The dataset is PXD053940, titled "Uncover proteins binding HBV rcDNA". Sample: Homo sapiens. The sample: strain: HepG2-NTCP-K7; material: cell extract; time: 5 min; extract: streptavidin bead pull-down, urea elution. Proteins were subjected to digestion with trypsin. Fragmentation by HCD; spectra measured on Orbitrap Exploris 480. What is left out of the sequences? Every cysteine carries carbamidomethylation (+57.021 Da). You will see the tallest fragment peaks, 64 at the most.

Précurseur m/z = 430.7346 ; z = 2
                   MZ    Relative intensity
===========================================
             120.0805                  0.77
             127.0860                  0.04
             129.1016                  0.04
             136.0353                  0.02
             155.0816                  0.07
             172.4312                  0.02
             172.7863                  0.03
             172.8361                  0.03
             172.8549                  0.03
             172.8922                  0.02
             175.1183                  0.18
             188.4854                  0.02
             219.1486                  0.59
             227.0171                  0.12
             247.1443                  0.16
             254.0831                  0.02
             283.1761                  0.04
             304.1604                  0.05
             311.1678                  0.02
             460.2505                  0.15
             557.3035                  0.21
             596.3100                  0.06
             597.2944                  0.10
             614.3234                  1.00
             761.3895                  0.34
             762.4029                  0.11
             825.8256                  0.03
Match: VFGPGVER
How sure: 99%
PTMs: none
Molecular formula: C39H61N11O11
Calculated monoisotopic mass: 859.4552 Da
Share of listed intensity explained: 87%
Bonds covered: 6 of 7
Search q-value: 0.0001
Taxon: Homo sapiens
Order not fixed by the main ion series: G5-V6
Peak labels: 120.0805 is imm F; 127.0860 is int GP-CO; 155.0816 is int GP; 175.1183 is y1; 219.1486 is a2; 247.1443 is b2; 304.1604 is b3; 311.1678 is int GPGV; 460.2505 is y4; 557.3035 is b6; 596.3100 is y6-H2O; 597.2944 is y6-NH3; 614.3234 is y6; 761.3895 is y7